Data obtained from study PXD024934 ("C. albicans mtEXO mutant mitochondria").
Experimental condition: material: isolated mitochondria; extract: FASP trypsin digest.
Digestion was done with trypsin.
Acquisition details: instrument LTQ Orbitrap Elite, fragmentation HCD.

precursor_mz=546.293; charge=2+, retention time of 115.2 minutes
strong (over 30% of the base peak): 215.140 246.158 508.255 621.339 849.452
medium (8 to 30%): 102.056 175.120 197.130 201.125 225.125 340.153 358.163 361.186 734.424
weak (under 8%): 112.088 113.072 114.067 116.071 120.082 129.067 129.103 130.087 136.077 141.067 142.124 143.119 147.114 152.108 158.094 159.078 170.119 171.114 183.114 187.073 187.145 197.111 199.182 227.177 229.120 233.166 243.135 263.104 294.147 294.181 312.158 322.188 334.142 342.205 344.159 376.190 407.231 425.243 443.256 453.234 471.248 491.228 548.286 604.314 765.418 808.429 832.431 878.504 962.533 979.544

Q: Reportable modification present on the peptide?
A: None.

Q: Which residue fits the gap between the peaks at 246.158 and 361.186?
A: Measured gap 115.028 versus residue mass 115.027: a match to aspartate (D).

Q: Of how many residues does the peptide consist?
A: Number of residues: 9.

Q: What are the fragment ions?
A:
* 102.056 = a1
* 112.088 = R-NH3 immonium
* 120.082 = F immonium
* 158.094 = y1-NH3
* 159.078 = DA-CO internal
* 175.120 = y1
* 187.073 = DA internal
* 199.182 = LL-CO internal
* 201.125 = LD-CO internal
* 215.140 = a2
* 225.125 = b2-H2O
* 227.177 = LL internal
* 229.120 = LD internal
* 243.135 = b2
* 246.158 = y2
* 263.104 = FD internal
* 334.142 = FDA internal
* 340.153 = b3-H2O
* 342.205 = LDL internal
* 344.159 = y3-NH3
* 358.163 = b3
* 361.186 = y3
* 376.190 = LFD internal
* 443.256 = a4
* 453.234 = b4-H2O
* 471.248 = b4
* 491.228 = y4-NH3
* 508.255 = y4
* 604.314 = y5-NH3
* 621.339 = y5
* 734.424 = y6
* 832.431 = y7-NH3
* 849.452 = y7
* 962.533 = y8

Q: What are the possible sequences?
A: ELDLLFDAR
How sure: firm, 99%
Alternative assignments: none

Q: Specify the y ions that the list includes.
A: y1, y2, y3, y4, y5, y6, y7 and y8.